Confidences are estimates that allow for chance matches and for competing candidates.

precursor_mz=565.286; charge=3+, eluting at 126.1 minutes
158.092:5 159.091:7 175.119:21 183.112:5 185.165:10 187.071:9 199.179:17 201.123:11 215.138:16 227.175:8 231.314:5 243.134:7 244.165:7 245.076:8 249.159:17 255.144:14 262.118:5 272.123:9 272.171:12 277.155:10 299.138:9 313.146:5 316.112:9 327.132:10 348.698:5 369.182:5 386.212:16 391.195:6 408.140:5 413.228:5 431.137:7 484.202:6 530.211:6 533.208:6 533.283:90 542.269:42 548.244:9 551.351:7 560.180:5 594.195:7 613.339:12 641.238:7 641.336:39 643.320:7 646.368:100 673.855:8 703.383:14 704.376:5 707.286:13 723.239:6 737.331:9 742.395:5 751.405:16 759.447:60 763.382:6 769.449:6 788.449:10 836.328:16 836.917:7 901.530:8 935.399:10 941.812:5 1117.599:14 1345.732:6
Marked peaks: y1-NH3 = 158.092; y1 = 175.119; int DA = 187.071; int II-CO = 199.179; int II = 227.175; int ED = 245.076; a2 = 249.159; y2-NH3 = 255.144; int FN = 262.118; y2 = 272.171; b2 = 277.155; int EDA = 316.112; y3-NH3 = 369.182; y3 = 386.212; int YED = 408.140; y4 = 533.283; y5 = 646.368; b6 = 707.286; y6 = 759.447; b7 = 836.328; b8 = 935.399
Leading candidate: IYEDADEVIIFNPR
How sure: near certain, 99%
Mods: none; Formula: C77H116N18O25; Backbone bonds with an ion: 9 of 13; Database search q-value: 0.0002; Protein: DNA-directed RNA polymerase subunit beta' (rpoC, O67763); Protein's organism: Aquifex aeolicus; Neutral mass: 1692.836 Da; Residues whose order the peaks leave open: I1-Y2, E3-D6

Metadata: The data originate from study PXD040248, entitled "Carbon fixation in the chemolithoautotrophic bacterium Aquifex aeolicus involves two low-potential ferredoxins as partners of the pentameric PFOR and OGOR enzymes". organism=Aquifex aeolicus. The sample: strain: VF5; material: cells; medium: SME mineral medium with H2/CO2 and thiosulfate; time: late exponential phase; extract: soluble fraction. The proteins were cleaved with trypsin. Tandem mass spectra were obtained on Q Exactive by means of HCD fragmentation.